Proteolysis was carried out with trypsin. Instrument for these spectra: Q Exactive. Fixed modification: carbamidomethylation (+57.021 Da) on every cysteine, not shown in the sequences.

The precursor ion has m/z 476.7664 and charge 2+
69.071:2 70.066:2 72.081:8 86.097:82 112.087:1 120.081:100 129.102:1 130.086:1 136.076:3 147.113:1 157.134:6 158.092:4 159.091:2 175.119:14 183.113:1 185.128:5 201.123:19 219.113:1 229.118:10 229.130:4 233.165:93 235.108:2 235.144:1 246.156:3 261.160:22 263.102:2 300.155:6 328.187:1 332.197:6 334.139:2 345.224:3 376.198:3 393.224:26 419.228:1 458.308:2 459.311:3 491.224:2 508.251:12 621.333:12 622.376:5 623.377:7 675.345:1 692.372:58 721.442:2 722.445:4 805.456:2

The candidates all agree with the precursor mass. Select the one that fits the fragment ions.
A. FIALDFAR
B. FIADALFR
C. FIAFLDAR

Answer: A

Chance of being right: 99%
Peaks accounted for: y1 175.119, y2 246.156, y3 393.224, y4 508.251, y5 621.333, y6 692.372, y7 805.456, b2 261.160, b3 332.197, y1-17 158.092, y2-17 229.130, y3-17 376.198, y4-17 491.224, y6-17 675.345, a2 233.165, int(IA-28) 157.134, int(IA) 185.128, int(LD-28) 201.123, int(FA) 219.113, int(LD) 229.118, int(DF-28) 235.108, int(DF) 263.102, int(ALD) 300.155, int(DFA) 334.139, imm L/I 86.097, imm R-17 112.087, imm F 120.081